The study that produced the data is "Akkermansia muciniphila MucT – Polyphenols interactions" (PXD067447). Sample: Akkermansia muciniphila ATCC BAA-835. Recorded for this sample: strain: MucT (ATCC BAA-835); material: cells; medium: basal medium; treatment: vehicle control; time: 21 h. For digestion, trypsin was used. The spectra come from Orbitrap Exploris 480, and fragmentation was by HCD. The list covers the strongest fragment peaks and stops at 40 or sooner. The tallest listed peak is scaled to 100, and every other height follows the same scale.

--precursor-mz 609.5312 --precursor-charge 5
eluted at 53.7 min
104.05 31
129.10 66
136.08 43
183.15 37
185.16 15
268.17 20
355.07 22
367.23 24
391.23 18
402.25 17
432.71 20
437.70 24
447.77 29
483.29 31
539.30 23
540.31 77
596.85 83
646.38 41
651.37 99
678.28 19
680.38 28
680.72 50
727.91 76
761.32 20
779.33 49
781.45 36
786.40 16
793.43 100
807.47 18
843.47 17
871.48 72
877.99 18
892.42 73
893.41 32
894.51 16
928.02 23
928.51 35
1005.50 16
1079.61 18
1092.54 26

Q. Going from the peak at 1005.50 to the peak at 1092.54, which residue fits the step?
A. Difference 87.04, in line with serine (S) (residue mass 87.03).

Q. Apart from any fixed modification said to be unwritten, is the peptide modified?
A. No, there is none to report.

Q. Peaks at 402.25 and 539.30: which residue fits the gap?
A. Gap 137.05: histidine (H), residue mass 137.06.

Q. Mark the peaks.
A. 402.25 -> y4; 539.30 -> y5 +H; 781.45 -> y8 +GGK; 391.23 -> y8++; 447.77 -> y9++ +L; 483.29 -> y10++ +A; 1079.61 -> y11 +N; 540.31 -> y11++; 596.85 -> y12++ +L; 646.38 -> y13++ +V; 727.91 -> y14++ +Y; 793.43 -> y15++ +M; 871.48 -> y17++ +GV; 928.02 -> y18++ +L; 651.37 -> y19+++ +P; 680.38 -> y20+++ +S; 678.28 -> b6; 779.33 -> b7 +T; 892.42 -> b8 +L; 1005.50 -> b9 +L; 1092.54 -> b10 +S; 761.32 -> b7-H2O; 437.70 -> b8-H2O++; 786.40 -> b15-H2O++; 268.17 -> int(PLG); 367.23 -> int(PLGV); 104.05 -> imm. M; 136.08 -> imm. Y; 680.72 -> y20+++ M+1; 928.51 -> y18++ M+1

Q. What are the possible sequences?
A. GERDGYTLLSPLGVMYVLNALGGKHGIGR 0.99

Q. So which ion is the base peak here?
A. It is y15++ at m/z 793.43: the last 15 residues (MYVLNALGGKHGIGR), charge 2+.

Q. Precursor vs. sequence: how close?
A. The error is +4.0 ppm relative to the theoretical m/z of 609.5287.

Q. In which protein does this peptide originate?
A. Argininosuccinate synthase (argG, B2UP27), residues 254 to 282.

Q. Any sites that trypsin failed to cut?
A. 2, on the C-terminal side of R3 and K24.